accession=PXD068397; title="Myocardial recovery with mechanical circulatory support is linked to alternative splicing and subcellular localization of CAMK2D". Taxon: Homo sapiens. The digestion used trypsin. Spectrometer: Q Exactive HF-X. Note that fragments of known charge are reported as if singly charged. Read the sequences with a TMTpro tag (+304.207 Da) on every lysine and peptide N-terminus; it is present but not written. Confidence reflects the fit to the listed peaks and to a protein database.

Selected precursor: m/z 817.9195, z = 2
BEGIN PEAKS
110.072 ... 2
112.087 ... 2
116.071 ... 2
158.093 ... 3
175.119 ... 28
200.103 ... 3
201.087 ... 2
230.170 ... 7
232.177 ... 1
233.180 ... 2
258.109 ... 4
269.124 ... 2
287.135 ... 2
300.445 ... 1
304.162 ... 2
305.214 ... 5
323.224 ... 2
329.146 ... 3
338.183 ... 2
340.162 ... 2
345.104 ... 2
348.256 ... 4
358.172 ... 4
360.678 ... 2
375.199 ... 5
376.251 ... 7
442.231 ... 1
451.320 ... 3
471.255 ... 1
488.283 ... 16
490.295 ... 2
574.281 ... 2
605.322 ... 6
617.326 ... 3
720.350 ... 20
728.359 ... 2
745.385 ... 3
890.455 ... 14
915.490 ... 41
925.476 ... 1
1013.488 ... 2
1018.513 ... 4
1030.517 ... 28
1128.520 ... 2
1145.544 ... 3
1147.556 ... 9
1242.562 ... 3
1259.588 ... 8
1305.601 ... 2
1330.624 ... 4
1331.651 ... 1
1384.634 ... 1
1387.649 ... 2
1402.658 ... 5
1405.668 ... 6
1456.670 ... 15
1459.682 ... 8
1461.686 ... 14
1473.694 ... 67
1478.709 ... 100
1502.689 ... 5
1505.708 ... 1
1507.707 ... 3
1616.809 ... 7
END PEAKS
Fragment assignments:
- 175.119: y(1) +R
- 304.162: y(2) +E
- 375.199: y(3) +A
- 488.283: y(4) +I
- 617.326: y(5) +E
- 745.385: y(6) +Q
- 915.490: y(8) +VA
- 1030.517: y(9) +D
- 1145.544: y(10) +D
- 1259.588: y(11) +N
- 376.251: b(1) +A
- 490.295: b(2) +N
- 605.322: b(3) +D
- 720.350: b(4) +D
- 890.455: b(6) +VA
- 1018.513: b(7) +Q
- 1147.556: b(8) +E
- 158.093: y(1)-17
- 287.135: y(2)-17
- 358.172: y(3)-17
- 471.255: y(4)-17
- 728.359: y(6)-17
- 1013.488: y(9)-17
- 1128.520: y(10)-17
- 1242.562: y(11)-17
- 348.256: a(1)
- 200.103: AQ internal
- 201.087: AE internal
- 258.109: QE internal
- 329.146: AQE internal
- 345.104: NDD internal
- 442.231: AQEI internal
- 112.087: Imm-R-17
- 305.214: intact tag
Best hit: ANDDVAQEIAER [confident, 99%]
Formula: C61[13C]7H112N18[15N]2O26
Calculated mass: 1633.8232 Da
Mass error: +0.8 ppm
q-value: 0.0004
Protein: Protein O-glucosyltransferase 1 (POGLUT1, Q8NBL1)
Position in protein: 330-341
Species: Homo sapiens
Precursor neutral mass: 1633.824 Da
Order not shown by the fragments: V5-A6